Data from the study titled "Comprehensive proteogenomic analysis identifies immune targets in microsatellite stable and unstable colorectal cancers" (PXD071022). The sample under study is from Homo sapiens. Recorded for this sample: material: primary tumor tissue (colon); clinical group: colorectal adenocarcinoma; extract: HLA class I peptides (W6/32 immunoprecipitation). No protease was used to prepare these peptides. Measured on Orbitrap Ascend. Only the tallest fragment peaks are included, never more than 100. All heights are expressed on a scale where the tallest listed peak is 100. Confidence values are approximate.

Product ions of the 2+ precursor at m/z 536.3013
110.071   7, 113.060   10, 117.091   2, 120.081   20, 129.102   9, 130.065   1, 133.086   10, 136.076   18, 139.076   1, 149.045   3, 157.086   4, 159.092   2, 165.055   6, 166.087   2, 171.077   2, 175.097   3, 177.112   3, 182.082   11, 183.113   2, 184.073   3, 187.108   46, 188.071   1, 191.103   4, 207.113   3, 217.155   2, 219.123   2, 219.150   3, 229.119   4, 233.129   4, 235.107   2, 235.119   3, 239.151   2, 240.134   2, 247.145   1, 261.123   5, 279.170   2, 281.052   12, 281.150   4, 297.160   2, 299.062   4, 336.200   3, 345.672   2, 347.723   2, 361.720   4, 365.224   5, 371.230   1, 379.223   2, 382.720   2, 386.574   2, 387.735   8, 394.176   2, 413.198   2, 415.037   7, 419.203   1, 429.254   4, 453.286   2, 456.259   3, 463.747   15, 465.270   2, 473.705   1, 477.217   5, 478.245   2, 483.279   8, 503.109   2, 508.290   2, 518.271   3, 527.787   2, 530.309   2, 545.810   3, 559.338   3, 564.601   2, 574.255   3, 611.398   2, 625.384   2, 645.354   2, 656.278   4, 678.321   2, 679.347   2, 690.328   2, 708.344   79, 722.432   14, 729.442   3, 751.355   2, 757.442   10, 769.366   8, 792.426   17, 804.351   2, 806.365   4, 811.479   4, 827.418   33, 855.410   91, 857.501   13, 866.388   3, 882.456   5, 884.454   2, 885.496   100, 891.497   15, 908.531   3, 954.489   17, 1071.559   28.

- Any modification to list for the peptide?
  Negative.

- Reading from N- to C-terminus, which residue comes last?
  A, alanine.

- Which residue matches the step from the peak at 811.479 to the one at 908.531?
  A residue mass of 97.053, that of proline (P), matches the observed gap of 97.052.

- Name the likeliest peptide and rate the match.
  YPLRNLQPA - 95%

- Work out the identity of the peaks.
  885.496,b7
187.108,y2
136.076,Y immonium
891.497,y8-NH3
722.432,int(PLRNLQ)
857.501,a7
757.442,b6
261.123,b2
811.479,y7
233.129,a2
908.531,y8
729.442,a6
527.787,parent-NH3²⁺
379.223,b6²⁺
530.309,b4

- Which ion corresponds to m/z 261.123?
  You are looking at b2 at m/z 261.123, which corresponds to the first 2 residues (YP), charge 1+.